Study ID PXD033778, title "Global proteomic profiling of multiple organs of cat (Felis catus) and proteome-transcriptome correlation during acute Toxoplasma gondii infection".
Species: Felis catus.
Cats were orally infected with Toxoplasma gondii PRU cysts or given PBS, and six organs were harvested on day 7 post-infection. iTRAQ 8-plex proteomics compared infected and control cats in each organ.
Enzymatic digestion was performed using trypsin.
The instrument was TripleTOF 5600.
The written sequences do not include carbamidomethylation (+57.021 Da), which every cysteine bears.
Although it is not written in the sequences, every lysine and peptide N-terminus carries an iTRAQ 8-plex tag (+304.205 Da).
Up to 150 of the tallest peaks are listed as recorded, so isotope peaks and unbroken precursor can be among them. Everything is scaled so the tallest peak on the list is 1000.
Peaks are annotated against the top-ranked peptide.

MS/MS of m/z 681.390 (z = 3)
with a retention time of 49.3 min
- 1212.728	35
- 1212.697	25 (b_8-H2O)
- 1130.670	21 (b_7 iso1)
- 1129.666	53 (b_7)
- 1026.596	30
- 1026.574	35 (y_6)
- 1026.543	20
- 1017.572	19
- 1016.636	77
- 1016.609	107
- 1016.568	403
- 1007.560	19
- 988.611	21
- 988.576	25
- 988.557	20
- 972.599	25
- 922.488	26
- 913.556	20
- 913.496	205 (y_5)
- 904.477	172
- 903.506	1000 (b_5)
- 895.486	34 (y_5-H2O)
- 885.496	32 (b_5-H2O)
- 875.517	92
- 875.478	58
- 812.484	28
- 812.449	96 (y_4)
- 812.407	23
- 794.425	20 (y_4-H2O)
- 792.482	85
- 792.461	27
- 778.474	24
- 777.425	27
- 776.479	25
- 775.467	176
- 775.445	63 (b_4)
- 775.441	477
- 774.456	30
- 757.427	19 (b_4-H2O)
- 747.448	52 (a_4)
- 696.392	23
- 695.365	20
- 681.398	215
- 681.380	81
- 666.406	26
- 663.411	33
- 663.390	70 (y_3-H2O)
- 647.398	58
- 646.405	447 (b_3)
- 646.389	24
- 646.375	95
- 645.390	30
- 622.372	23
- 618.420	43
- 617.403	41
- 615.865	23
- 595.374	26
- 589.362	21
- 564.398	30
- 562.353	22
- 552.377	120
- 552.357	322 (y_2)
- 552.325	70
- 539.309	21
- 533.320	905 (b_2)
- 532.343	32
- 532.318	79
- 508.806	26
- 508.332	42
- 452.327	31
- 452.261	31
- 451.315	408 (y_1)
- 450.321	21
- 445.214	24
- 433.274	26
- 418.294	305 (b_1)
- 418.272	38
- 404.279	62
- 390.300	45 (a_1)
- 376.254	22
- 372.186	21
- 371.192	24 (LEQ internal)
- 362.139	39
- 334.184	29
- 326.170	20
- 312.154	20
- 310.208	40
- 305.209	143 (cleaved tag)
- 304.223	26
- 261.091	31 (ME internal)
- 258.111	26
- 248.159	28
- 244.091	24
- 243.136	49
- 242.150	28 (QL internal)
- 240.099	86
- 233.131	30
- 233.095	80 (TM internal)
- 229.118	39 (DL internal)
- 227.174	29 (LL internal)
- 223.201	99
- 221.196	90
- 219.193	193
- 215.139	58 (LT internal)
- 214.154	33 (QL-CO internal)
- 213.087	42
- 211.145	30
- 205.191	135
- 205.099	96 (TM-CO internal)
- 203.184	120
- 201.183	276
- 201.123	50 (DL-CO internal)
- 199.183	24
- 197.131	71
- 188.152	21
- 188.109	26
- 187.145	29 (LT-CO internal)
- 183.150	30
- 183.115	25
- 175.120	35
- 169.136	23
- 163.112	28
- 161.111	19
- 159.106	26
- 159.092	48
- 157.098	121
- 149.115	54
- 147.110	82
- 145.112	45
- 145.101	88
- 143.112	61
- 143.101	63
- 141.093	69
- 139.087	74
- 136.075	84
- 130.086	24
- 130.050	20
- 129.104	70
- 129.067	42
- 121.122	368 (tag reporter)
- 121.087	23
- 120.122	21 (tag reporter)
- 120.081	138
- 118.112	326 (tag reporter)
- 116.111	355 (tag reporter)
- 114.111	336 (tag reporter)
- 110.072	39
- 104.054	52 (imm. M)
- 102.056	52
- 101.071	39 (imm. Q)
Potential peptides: {"LDLEQLLTMETK": "high"}
Modifications: only the fixed ones | Chemical formula: C76[13C]14H156N20[15N]2O28S | Theoretical neutral mass: 2041.1591 Da | Protein: ELMO domain-containing protein (ELMO3, A0ABI7W8N7) | Taxon: Felis catus | Observed mass: 2041.148 Da